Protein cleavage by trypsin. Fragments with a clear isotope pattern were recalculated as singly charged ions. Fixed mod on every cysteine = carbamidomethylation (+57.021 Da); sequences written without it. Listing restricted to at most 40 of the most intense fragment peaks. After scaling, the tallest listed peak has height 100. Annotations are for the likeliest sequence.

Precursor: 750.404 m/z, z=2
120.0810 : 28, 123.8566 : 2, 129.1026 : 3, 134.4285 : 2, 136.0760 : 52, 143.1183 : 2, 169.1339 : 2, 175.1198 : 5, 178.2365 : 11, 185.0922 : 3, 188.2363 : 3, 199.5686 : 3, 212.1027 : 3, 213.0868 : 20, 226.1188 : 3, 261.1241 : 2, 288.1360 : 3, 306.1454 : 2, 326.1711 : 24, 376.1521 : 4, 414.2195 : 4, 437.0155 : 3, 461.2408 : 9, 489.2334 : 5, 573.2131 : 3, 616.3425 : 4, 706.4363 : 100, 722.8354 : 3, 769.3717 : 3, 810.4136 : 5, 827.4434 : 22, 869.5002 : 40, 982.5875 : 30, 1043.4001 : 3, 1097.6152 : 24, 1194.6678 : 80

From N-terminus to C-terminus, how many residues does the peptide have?
A total of 13 residues.

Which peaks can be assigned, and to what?
136.08,imm Y
175.12,y1+
185.09,internal PD-CO
213.09,internal PD
261.12,internal YP
288.14,b3-H2O+
306.15,b3+
326.17,internal PDL
376.15,internal YPD
489.23,internal YPDL
706.44,y6+
869.50,y7+
982.59,y8+
1097.62,y9+
1194.67,y10+

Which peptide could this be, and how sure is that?
#1 AAYPDLYPLHALR, 99%

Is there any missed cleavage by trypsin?
No missed sites.

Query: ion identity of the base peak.
m/z 706.4363, ion y6+, the last 6 residues (PLHALR), charge 1+.

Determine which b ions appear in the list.
b3.